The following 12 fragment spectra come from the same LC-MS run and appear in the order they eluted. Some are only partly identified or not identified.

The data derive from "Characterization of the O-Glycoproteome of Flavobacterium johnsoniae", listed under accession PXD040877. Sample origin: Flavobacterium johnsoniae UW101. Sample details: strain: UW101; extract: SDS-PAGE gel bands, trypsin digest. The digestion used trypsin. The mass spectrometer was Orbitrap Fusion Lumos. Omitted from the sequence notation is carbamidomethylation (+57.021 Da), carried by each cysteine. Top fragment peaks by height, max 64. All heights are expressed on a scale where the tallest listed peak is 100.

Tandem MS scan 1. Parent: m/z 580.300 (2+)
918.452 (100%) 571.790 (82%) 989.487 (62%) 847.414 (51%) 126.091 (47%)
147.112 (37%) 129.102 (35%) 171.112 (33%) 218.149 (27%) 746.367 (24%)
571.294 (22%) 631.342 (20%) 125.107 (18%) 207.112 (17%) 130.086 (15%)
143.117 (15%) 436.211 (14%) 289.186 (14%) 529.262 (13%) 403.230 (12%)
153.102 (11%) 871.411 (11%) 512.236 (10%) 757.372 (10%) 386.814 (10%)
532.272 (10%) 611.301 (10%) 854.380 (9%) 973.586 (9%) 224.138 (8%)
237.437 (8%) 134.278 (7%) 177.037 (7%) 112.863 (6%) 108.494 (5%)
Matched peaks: 147.112: y1 +K; 218.149: y2 +A; 289.186: y3 +A; 403.230: y4 +N; 532.272: y5 +E; 631.342: y6 +V; 746.367: y7 +D; 847.414: y8 +T; 918.452: y9 +A; 989.487: y10 +A; 171.112: b1 +[+42.0106]-K; 529.262: b5; 757.372: b7 +VE; 871.411: b8 +N; 436.211: b8++; 129.102: y1-H2O; 130.086: y1-NH3; 224.138: b2-H2O; 512.236: b5-NH3; 611.301: b6-NH3; 854.380: b8-NH3; 143.117: a1; 571.294: parent-H2O++; 571.790: parent-NH3++
Plausible peptides:
* [+42.0106]-KAATDVENAAK (90%)
Molecular formula: C48H82N14O19
Monoisotopic mass: 1158.5881 Da
Share of listed intensity explained: 82%
Backbone bonds with an ion: 10 of 10

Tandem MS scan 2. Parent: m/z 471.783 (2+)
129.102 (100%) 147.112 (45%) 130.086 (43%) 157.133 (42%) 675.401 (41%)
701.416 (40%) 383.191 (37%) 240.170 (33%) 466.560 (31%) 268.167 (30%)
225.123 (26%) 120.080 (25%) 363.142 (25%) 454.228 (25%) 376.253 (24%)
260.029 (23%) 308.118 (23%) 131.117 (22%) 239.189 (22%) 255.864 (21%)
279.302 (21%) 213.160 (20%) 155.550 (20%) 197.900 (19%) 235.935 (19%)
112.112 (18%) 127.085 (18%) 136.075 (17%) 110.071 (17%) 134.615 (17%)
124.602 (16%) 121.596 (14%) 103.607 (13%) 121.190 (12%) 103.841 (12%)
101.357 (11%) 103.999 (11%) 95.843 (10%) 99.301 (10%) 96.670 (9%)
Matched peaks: 147.112: y1 +K; 376.253: y3 +TK; 675.401: y6 +DAL; 268.167: b2 +[+26.0157]-LQ; 383.191: b3 +D; 454.228: b4 +A; 129.102: y1-H2O; 130.086: y1-NH3; 112.112: a1; 240.170: a2
Plausible peptides:
* [+26.0157]-LQDALTKK (90%)
Monoisotopic mass: 941.5546 Da
Share of listed intensity explained: 40%
Backbone bonds with an ion: 5 of 7

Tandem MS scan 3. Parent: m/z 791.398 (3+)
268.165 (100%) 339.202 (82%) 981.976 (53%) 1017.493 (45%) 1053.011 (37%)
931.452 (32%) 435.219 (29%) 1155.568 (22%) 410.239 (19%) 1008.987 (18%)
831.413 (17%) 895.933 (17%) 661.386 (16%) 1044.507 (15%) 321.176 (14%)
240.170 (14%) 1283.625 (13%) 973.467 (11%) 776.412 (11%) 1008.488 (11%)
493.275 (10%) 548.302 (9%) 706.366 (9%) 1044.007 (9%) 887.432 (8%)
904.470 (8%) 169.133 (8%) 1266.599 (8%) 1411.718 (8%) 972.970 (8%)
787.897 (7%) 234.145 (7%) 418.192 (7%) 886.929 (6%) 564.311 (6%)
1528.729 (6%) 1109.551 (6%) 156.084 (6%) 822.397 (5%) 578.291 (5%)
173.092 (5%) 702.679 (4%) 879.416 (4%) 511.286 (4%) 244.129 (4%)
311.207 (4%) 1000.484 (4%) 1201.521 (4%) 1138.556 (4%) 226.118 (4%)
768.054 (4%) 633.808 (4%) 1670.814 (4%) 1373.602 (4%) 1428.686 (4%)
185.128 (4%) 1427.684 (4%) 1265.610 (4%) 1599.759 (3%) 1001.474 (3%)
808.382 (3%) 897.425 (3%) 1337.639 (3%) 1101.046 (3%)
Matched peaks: 234.145: y2 +SK; 321.176: y3 +S; 435.219: y4 +N; 548.302: y5 +I; 661.386: y6 +L; 776.412: y7 +D; 904.470: y8 +Q; 1155.568: y10 +HN; 578.291: y10++; 1283.625: y11 +Q; 1411.718: y12 +K; 706.366: y12++; 787.897: y13++ +Y; 831.413: y14++ +S; 895.933: y15++ +E; 931.452: y16++ +A; 981.976: y17++ +T; 1017.493: y18++ +A; 1053.011: y19++ +A; 1109.551: y20++ +L; 268.165: b3 +[+26.0157]-AGL; 339.202: b4 +A; 410.239: b5 +A; 511.286: b6 +T; 418.192: y4-NH3; 1265.610: y11-H2O; 1266.599: y11-NH3; 633.808: y11-NH3++; 886.929: y15-H2O++; 972.970: y17-H2O++; 973.467: y17-NH3++; 1008.488: y18-H2O++; 1008.987: y18-NH3++; 1044.007: y19-H2O++; 1044.507: y19-NH3++; 1101.046: y20-NH3++; 493.275: b6-H2O; 564.311: b7-H2O; 1337.639: b13-NH3; 240.170: a3; 311.207: a4; 173.092: int AT; 185.128: int LA; 226.118: int AAT-H2O; 244.129: int AAT; 887.432: y15-H2O++ 13C
Plausible peptides:
* [+26.0157]-AGLAATAESYKQHNQDLINSSK (90%)
Monoisotopic mass: 2371.1768 Da
Share of listed intensity explained: 90%
Backbone bonds with an ion: 18 of 21

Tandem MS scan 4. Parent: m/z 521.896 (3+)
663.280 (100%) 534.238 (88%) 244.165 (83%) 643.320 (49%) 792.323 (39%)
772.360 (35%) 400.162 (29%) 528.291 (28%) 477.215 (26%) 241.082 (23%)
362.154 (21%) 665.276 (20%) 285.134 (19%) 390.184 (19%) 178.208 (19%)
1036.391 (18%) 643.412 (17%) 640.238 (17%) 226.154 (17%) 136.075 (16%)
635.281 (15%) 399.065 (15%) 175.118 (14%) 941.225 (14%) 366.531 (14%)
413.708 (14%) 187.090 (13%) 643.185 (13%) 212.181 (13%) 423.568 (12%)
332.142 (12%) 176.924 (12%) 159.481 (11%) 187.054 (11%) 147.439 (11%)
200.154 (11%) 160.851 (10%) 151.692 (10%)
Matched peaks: 244.165: y2 +PK; 528.291: y4 +FH; 643.320: y5 +D; 772.360: y6 +E; 663.280: b6; 792.323: b7 +E; 1036.391: b9 +ED; 226.154: y2-H2O; 390.184: b3-H2O; 477.215: b4-H2O; 534.238: b5-H2O; 635.281: a6; 241.082: int E[-18.0106]E; 285.134: int FH; 400.162: int DFH
Plausible peptides:
* M[+15.9949]LFSGE[-18.0106]EEDFHPK (30%)
* M[+15.9949]LFS[-18.0106]GEEEDFHPK (25%)
* M[+15.9949]LFSGEE[-18.0106]EDFHPK (25%)
* anything else (20%)
The fragments leave the site open.

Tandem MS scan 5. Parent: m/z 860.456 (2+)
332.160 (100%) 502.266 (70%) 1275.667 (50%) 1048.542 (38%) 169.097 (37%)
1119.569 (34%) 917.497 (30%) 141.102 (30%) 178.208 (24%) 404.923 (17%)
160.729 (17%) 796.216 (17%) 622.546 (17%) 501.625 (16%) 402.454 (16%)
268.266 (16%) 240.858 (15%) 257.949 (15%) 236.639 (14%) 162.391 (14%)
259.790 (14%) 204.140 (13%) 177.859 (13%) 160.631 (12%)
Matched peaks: 917.497: y9; 1048.542: y10 +M; 1119.569: y11 +A; 1275.667: y13 +GV; 169.097: b2 +[+26.0157]-AA; 332.160: b3 +Y; 502.266: b5 +IG; 141.102: a2
Plausible peptides:
* [+26.0157]-AAYIGVAMGNKGTEIAK (40%)
* anything else (60%)

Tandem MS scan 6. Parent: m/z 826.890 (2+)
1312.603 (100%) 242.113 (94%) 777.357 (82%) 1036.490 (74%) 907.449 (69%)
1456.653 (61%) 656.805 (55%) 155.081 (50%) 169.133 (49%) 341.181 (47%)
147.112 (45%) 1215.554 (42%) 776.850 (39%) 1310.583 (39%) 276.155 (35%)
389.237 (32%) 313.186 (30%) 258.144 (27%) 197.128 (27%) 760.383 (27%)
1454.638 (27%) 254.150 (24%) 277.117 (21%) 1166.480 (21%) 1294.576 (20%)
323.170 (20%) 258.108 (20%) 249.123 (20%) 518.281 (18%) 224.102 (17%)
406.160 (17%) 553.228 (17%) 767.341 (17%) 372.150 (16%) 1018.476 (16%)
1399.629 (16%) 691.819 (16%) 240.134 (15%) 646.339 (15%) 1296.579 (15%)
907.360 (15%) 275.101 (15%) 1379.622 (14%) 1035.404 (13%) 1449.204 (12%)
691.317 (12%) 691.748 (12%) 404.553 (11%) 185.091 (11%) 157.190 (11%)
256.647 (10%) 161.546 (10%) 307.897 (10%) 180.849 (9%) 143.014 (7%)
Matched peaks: 147.112: y1 +K; 276.155: y2 +E; 389.237: y3 +L; 518.281: y4 +E; 646.339: y5 +Q; 760.383: y6 +N; 907.449: y7 +F; 1036.490: y8 +E; 1312.603: y10 +P[+15.9949]Y; 656.805: y10++; 1399.629: y11 +S; 1456.653: y12 +G; 777.357: y13++ +P; 197.128: b2 +VP; 254.150: b3 +G; 341.181: b4 +S; 258.144: y2-H2O; 1018.476: y8-H2O; 691.317: y11-H2O++; 323.170: b4-H2O; 169.133: a2; 313.186: a4; 155.081: int PG; 224.102: int PGS-H2O; 242.113: int PGS; 249.123: int P[+15.9949]Y-CO; 258.108: int QE; 277.117: int P[+15.9949]Y; 372.150: int NQE; 406.160: int P[+15.9949]YE; 553.228: int P[+15.9949]YEF; 691.819: y11-H2O++ 13C
Plausible peptides:
* VPGSP[+15.9949]YEFNQELEK (55%)
* anything else (45%)

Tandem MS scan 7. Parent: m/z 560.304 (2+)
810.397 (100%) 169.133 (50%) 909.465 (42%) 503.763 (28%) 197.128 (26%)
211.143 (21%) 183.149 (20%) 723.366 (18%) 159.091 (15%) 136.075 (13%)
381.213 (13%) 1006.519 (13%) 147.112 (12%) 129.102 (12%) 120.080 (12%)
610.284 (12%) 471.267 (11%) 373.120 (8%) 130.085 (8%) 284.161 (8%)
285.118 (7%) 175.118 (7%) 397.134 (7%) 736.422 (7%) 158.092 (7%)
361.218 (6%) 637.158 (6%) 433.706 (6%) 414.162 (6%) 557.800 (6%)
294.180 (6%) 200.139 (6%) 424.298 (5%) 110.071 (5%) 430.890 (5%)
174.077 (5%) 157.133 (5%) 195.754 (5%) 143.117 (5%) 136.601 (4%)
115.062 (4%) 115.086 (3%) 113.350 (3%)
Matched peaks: 147.112: y1 +K; 294.180: y2 +F; 381.213: y3 +S; 610.284: y5 +NN[+0.9840]; 723.366: y6 +I; 810.397: y7 +S; 909.465: y8 +V; 1006.519: y9 +P; 503.763: y9++; 211.143: b2 +LP; 129.102: y1-H2O; 130.085: y1-NH3; 183.149: a2; 169.133: int PV-CO; 197.128: int PV; 284.161: int PVS; 120.080: F immonium
Plausible peptides:
* LPVSINN[+0.9840]SFK (70%)
* LPVSIN[+0.9840]NSFK (25%)
The fragments leave the site open.

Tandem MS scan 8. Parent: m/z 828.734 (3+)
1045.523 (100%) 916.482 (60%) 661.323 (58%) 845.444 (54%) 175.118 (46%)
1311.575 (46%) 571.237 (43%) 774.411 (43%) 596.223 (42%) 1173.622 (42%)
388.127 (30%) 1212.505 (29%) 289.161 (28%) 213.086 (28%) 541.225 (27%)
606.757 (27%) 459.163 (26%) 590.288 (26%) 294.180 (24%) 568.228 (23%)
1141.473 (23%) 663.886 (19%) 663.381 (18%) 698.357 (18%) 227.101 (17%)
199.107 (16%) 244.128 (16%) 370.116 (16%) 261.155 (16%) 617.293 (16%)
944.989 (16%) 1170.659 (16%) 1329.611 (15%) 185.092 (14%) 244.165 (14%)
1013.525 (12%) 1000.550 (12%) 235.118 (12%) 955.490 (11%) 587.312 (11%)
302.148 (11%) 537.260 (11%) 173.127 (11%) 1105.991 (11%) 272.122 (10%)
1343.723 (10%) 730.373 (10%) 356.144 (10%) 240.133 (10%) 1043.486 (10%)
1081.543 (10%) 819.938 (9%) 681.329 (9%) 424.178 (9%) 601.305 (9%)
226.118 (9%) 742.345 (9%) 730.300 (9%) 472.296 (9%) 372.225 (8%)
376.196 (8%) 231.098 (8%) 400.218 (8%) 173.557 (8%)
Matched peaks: 175.118: y1 +R; 289.161: y2 +N; 590.288: y5 +ATE; 661.323: y6 +A; 774.411: y7 +L; 845.444: y8 +A; 916.482: y9 +A; 1045.523: y10 +E; 1173.622: y11 +K; 587.312: y11++; 1343.723: y13 +AV; 944.989: y18++; 1013.525: y19++ +H; 388.127: b3 +M[+15.9949]SH[+15.9949]; 459.163: b4 +A; 596.223: b5 +H; 1141.473: b10; 571.237: b10++; 1212.505: b11 +A; 606.757: b11++; 1311.575: b12 +V; 370.116: b3-H2O; 568.228: a5; 199.107: int PT; 213.086: int TE-H2O; 226.118: int AAT-H2O; 231.098: int TE; 235.118: int HP; 244.128: int AAT; 272.122: int AEA; 400.218: int KEAA; 617.293: int PTFAEA
Plausible peptides:
* M[+15.9949]SH[+15.9949]AHPTFAEAVKEAALAATENR (75%)
* anything else (25%)

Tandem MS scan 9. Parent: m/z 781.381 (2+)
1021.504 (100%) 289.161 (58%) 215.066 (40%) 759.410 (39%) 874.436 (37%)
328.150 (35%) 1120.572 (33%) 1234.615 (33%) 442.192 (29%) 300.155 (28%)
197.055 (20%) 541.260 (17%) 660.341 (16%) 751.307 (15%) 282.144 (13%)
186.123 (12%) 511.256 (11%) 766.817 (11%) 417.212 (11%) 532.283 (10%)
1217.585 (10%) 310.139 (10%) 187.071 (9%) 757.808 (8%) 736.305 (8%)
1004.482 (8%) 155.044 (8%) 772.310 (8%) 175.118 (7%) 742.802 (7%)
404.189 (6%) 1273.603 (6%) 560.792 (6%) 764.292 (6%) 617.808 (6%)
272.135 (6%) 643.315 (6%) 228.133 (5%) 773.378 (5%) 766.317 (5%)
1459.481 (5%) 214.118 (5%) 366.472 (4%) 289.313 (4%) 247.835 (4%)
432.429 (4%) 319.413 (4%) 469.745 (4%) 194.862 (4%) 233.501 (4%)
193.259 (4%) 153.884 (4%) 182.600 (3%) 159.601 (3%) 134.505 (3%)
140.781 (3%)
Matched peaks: 175.118: y1 +R; 289.161: y2 +N; 404.189: y3 +D; 532.283: y4 +K; 660.341: y5 +Q; 759.410: y6 +V; 874.436: y7 +D; 1021.504: y8 +F; 511.256: y8++; 1120.572: y9 +V; 560.792: y9++; 1234.615: y10 +N; 617.808: y10++; 215.066: b2 +[+42.0106]-DG; 328.150: b3 +I; 442.192: b4 +N; 541.260: b5 +V; 1273.603: b11; 272.135: y2-NH3; 643.315: y5-NH3; 1004.482: y8-NH3; 1217.585: y10-NH3; 197.055: b2-H2O; 310.139: b3-H2O; 187.071: a2; 300.155: a3; 186.123: int NV-CO; 214.118: int NV; 228.133: int IN
Plausible peptides:
* [+42.0106]-DGINVFDVQKDNR (85%)
* anything else (15%)
Molecular formula: C66H104N20O24
Monoisotopic mass: 1560.7532 Da
Share of listed intensity explained: 79%
Backbone bonds with an ion: 11 of 12

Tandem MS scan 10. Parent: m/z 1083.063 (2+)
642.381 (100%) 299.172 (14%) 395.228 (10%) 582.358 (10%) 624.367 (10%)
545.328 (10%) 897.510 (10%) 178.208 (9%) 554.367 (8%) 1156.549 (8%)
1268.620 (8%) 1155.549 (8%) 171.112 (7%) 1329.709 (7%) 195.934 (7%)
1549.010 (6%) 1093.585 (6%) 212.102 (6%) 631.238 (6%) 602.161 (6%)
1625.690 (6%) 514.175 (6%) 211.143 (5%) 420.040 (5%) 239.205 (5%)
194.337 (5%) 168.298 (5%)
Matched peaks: 545.328: y5; 642.381: y6 +P; 1155.549: y11; 1268.620: y12 +L; 171.112: b1 +[+42.0106]-K; 582.358: b5; 897.510: b8 +LSD; 624.367: y6-H2O; 554.367: a5; 211.143: int LP; 299.172: int INA; 395.228: int PPSL; 514.175: int PDDAD; 1156.549: y11 13C
Plausible peptides:
* [+42.0106]-KINAILSDLPDDADPPSLTK (40%)
* anything else (60%)

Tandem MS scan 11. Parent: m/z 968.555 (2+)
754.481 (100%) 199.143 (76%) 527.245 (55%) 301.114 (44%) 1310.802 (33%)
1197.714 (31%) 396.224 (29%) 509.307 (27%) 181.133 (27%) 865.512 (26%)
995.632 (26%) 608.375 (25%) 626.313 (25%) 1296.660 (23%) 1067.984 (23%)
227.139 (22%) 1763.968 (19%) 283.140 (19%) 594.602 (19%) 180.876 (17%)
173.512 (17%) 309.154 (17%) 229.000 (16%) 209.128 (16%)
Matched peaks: 754.481: y7; 995.632: y9 +LQ; 1197.714: y11 +TT; 1310.802: y12 +L; 227.139: b2 +[+42.0106]-AI; 527.245: b5 +GQD; 626.313: b6 +V; 865.512: y8-NH3; 209.128: b2-H2O; 199.143: a2; 283.140: int QPG; 301.114: int GQD; 396.224: int LQPG; 509.307: int PGQLL; 608.375: int PGQLLV
Plausible peptides:
* [+42.0106]-AIGQDVLTTLQPGQLLVK (35%)
* anything else (65%)

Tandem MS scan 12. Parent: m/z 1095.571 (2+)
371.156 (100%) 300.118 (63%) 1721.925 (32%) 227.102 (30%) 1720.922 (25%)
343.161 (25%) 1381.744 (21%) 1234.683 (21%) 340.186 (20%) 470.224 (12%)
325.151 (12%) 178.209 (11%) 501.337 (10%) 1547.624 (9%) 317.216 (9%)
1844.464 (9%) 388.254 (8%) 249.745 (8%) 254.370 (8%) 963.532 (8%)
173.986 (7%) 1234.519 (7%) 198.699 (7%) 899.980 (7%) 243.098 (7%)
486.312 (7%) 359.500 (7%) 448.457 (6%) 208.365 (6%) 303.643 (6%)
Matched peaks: 317.216: y3 +GIK; 388.254: y4 +A; 501.337: y5 +L; 1234.683: y12; 1381.744: y13 +F; 1720.922: y16 +PEI; 243.098: b2 +[+26.0157]-TD; 300.118: b3 +G; 371.156: b4 +A; 470.224: b5 +V; 343.161: a4; 227.102: int PE; 340.186: int PEI; 1721.925: y16 13C
Plausible peptides:
* [+26.0157]-TDGAVPEIFGANYNTLLAGIK (40%)
* anything else (60%)